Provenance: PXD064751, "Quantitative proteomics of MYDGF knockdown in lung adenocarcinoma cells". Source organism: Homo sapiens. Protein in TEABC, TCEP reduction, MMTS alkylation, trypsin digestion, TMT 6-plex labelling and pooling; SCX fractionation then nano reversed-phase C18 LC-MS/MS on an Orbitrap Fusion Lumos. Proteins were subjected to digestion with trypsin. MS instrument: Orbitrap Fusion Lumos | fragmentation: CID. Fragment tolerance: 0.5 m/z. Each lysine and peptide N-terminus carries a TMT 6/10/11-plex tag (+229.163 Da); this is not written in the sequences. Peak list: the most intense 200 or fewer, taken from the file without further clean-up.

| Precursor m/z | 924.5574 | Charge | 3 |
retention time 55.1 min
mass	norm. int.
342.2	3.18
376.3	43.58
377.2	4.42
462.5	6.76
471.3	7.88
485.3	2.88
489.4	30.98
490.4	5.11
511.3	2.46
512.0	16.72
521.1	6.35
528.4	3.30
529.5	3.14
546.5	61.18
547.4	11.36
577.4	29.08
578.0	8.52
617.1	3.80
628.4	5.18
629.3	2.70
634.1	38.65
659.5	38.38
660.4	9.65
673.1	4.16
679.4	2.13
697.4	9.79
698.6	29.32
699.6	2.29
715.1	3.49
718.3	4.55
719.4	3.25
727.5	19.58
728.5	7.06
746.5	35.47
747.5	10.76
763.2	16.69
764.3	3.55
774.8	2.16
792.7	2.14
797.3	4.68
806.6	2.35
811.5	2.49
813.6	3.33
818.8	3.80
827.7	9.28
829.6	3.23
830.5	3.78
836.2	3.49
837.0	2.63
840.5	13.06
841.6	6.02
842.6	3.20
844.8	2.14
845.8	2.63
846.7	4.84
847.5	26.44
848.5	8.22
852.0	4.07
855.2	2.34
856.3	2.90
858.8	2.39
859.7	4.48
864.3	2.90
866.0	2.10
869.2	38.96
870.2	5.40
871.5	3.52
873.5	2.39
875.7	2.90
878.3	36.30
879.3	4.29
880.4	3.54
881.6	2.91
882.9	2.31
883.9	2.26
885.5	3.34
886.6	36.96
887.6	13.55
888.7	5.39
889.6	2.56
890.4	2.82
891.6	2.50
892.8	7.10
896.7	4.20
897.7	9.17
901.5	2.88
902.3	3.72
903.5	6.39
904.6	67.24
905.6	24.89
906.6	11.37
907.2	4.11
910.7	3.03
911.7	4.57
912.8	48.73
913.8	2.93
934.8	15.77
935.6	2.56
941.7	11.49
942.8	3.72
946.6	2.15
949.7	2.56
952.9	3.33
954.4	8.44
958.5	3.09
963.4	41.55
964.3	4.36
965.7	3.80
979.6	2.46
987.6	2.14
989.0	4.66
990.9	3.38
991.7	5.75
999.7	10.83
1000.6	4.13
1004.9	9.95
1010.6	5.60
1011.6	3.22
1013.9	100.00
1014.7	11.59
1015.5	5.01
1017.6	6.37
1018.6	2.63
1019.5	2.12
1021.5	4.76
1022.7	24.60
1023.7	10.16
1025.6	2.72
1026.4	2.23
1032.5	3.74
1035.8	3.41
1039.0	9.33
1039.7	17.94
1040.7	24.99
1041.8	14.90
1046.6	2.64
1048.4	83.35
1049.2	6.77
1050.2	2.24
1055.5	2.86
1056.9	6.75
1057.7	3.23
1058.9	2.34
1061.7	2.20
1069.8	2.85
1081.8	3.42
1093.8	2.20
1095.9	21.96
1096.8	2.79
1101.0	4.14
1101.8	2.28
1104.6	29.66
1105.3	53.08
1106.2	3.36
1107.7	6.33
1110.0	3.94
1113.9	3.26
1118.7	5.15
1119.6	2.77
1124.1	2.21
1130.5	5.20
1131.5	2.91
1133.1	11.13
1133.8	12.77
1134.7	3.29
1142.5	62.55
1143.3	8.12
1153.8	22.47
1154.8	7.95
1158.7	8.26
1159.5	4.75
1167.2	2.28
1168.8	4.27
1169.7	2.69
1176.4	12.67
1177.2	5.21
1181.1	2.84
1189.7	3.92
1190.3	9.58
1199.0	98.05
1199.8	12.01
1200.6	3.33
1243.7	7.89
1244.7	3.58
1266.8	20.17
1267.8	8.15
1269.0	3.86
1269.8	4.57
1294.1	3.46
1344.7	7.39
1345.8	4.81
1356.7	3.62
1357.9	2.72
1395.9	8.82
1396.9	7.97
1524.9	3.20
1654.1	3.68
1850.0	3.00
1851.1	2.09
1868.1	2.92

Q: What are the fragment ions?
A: y1 +K = 376.3, y2 +L = 489.4, y3 +G = 546.5, y4 +L = 659.5, y5 +S = 746.5, y6 +T = 847.5, y7 +G = 904.6, y8 +L = 1017.6, y9 +T = 1118.7, b4 = 628.4, b5 +V = 727.5, b6 +L = 840.5, b7 +T = 941.7, b8 +V = 1040.7, b9 +L = 1153.8, b9^2 = 577.4, b10 +L = 1266.8, b10^2 = 634.1, b11 +E = 1395.9, b11^2 = 698.6, b12 +E = 1524.9, b12^2 = 763.2, b13^2 +E = 827.7, b14^2 +T = 878.3, b15 +L = 1868.1, b15^2 = 934.8, b16^2 +G = 963.4, b17^2 +T = 1013.9, b20^2 +SLG = 1142.5, b21^2 +L = 1199.0, y6-H2O = 829.6, y7-H2O = 886.6, y8-H2O = 999.7, b8-H2O = 1022.7, b14-H2O^2 = 869.2, b17-H2O^2 = 1004.9, b18-H2O^2 = 1048.4, b19-H2O^2 = 1104.6, y1 13C = 377.2, y2 13C = 490.4, y3 13C = 547.4, b4 13C = 629.3, y4 13C = 660.4, y5 13C = 747.5, b6 13C = 841.6, y6 13C = 848.5, y7-H2O 13C = 887.6, y7 13C = 905.6, b7 13C = 942.8, y8-H2O 13C = 1000.6, y8 13C = 1018.6, b8-H2O 13C = 1023.7, b8 13C = 1041.8, y9 13C = 1119.6, b9 13C = 1154.8, b10 13C = 1267.8, b11 13C = 1396.9

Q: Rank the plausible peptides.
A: DVALVLTVLLEEETLGTSLGLK
Certainty: 99%
Competing matches: none found

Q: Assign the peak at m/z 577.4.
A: The peak at m/z 577.4 is the ion b9^2, which here means the first 9 residues (DVALVLTVL), charge 2+.

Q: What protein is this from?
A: Torsin-1A-interacting protein 1 (TOR1AIP1, Q5JTV8), residues 505 to 526.

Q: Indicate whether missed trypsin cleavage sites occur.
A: The peptide contains none.

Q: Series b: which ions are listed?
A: b4, b5, b6, b7, b8, b9, b10, b11, b12, b13, b14, b15, b16, b17, b20 and b21.